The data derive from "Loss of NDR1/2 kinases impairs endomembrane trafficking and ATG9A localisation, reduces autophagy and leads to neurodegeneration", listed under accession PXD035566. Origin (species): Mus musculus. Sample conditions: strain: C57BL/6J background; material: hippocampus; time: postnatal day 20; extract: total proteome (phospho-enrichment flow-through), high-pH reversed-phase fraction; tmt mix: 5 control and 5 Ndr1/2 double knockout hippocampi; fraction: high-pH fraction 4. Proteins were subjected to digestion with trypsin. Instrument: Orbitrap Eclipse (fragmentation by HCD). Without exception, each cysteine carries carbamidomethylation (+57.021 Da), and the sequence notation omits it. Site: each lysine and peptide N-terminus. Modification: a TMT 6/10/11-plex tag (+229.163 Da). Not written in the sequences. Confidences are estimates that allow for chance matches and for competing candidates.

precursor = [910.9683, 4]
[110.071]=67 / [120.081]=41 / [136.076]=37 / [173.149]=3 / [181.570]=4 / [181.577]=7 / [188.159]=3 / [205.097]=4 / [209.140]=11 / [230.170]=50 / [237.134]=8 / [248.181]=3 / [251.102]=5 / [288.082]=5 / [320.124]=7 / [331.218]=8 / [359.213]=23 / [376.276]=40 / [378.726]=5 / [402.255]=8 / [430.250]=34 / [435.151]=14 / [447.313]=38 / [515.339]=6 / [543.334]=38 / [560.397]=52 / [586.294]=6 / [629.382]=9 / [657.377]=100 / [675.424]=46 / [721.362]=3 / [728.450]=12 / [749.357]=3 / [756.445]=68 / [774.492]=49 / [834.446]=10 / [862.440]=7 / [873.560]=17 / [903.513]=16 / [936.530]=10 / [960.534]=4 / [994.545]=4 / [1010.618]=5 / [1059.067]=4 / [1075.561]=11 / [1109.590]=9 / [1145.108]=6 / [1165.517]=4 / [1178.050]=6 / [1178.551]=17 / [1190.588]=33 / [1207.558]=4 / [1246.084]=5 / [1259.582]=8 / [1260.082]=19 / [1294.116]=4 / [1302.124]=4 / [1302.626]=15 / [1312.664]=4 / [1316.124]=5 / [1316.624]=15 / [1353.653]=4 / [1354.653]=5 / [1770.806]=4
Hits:
1. EALNVFGDDYATEDGTGVRDYIHVVDLAK: 99%
Elemental formula: C156[13C]8H252N38[15N]2O53
Precursor error: -0.6 ppm
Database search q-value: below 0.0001
Order not shown by the fragments: A11-D14, G15-D20
Matched peaks:
[110.071]=67 "imm. H" / [120.081]=41 "imm. F" / [136.076]=37 "imm. Y" / [173.149]=3 "?" / [181.570]=4 "?" / [181.577]=7 "?" / [188.159]=3 "?" / [205.097]=4 "int FG" / [209.140]=11 "int HV-28" / [230.170]=50 "tag ion" / [237.134]=8 "int HV" / [248.181]=3 "?" / [251.102]=5 "?" / [288.082]=5 "int GDD" / [320.124]=7 "int FGD" / [331.218]=8 "a1" / [359.213]=23 "b1" / [376.276]=40 "y1" / [378.726]=5 "?" / [402.255]=8 "a2" / [430.250]=34 "b2" / [435.151]=14 "int FGDD" / [447.313]=38 "y2" / [515.339]=6 "a3" / [543.334]=38 "b3" / [560.397]=52 "y3" / [586.294]=6 "?" / [629.382]=9 "a4" / [657.377]=100 "b4" / [675.424]=46 "y4" / [721.362]=3 "?" / [728.450]=12 "a5" / [749.357]=3 "?" / [756.445]=68 "b5" / [774.492]=49 "y5" / [834.446]=10 "?" / [862.440]=7 "?" / [873.560]=17 "y6" / [903.513]=16 "b6" / [936.530]=10 "y15(2+)" / [960.534]=4 "b7" / [994.545]=4 "?" / [1010.618]=5 "y7" / [1059.067]=4 "?" / [1075.561]=11 "b8" / [1109.590]=9 "?" / [1145.108]=6 "?" / [1165.517]=4 "?" / [1178.050]=6 "b20(2+)" / [1178.551]=17 "?" / [1190.588]=33 "b9" / [1207.558]=4 "?" / [1246.084]=5 "?" / [1259.582]=8 "b21(2+)" / [1260.082]=19 "b21(2+) 13C" / [1294.116]=4 "?" / [1302.124]=4 "?" / [1302.626]=15 "?" / [1312.664]=4 "?" / [1316.124]=5 "b22(2+)" / [1316.624]=15 "?" / [1353.653]=4 "b10" / [1354.653]=5 "b10 13C" / [1770.806]=4 "?"